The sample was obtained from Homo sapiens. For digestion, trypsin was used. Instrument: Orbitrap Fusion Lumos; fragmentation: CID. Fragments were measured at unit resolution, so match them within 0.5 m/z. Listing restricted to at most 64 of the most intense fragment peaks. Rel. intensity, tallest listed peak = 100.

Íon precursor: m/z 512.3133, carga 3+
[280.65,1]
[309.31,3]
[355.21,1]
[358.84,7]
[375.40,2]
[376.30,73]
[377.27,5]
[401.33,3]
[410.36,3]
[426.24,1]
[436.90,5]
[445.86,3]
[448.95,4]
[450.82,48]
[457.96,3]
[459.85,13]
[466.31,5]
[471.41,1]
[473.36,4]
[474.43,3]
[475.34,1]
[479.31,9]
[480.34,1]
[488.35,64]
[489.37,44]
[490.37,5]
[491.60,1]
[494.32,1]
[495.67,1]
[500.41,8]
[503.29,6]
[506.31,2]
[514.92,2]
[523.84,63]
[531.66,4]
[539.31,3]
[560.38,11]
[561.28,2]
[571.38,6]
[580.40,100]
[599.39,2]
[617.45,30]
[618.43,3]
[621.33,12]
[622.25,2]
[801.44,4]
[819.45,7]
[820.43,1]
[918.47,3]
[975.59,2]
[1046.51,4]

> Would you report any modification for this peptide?
Yes. Reportable: a TMT 6/10/11-plex tag on the N-terminus and a TMT 6/10/11-plex tag on K10.

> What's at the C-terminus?
That is lysine (K).

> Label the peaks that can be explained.
309.31 is y4^2; 358.84 is y5^2; 376.30 is y1; 377.27 is y1 isotope; 410.36 is b5^2; 448.95 is y7-H2O^2; 450.82 is b6-H2O^2; 457.96 is y7^2; 459.85 is b6^2; 479.31 is b7-H2O^2; 488.35 is b7^2; 489.37 is y2; 490.37 is y2 isotope; 523.84 is b8^2; 560.38 is y3; 561.28 is y3 isotope; 571.38 is b9-H2O^2; 580.40 is b9^2; 617.45 is y4; 618.43 is y4 isotope; 621.33 is b3; 622.25 is b3 isotope; 801.44 is b5-H2O; 819.45 is b5; 820.43 is b5 isotope; 918.47 is b6; 975.59 is b7; 1046.51 is b8

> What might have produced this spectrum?
[+229.1629]-DYLPTVGALK[+229.1629] (99%)

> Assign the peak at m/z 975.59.
What appears at m/z 975.59 is b7, namely the first 7 residues (DYLPTVG), charge 1+.

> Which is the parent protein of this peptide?
Mdm2-binding protein (MTBP, Q96DY7), residues 182 to 191.

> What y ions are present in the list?
y1, y2, y3, y4, y5 and y7.

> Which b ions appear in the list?
b3, b5, b6, b7, b8 and b9.